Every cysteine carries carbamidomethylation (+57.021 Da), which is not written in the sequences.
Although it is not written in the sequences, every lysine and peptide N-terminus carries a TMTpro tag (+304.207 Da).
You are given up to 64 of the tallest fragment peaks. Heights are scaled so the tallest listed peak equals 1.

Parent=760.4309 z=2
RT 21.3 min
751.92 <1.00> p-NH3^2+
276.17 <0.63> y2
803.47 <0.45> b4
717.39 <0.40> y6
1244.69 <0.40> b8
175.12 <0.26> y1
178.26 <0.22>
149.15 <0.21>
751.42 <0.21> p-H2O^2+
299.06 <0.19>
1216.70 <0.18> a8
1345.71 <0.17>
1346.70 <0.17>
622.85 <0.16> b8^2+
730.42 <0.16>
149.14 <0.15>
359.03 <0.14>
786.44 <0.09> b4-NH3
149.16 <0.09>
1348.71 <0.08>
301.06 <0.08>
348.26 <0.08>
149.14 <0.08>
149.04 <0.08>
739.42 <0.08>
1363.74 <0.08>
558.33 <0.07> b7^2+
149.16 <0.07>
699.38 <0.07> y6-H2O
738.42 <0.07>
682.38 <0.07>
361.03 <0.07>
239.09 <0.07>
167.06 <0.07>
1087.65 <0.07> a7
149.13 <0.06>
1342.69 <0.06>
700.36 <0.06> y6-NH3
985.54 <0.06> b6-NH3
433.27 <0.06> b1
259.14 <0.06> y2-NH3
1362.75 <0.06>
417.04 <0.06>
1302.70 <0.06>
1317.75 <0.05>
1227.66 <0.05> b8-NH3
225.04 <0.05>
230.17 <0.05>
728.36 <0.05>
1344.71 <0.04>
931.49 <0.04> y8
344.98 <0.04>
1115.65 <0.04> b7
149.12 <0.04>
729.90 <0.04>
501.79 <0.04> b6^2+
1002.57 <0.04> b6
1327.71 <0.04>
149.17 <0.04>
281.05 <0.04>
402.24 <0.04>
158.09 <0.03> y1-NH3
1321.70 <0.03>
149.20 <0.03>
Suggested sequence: QRVDQALETR
Confidence: confident
Alternative assignments: none
Modifications: only the fixed ones
Formula: C57[13C]7H111N19[15N]2O21
Precursor neutral mass: 1518.847 Da
Residues whose order the peaks leave open: V3-D4, Q5-A6

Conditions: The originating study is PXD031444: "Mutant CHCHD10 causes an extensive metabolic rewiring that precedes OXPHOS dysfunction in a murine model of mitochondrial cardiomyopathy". This sample is of Mus musculus origin. Protein cleavage by trypsin. Acquired on Orbitrap Fusion Lumos with HCD.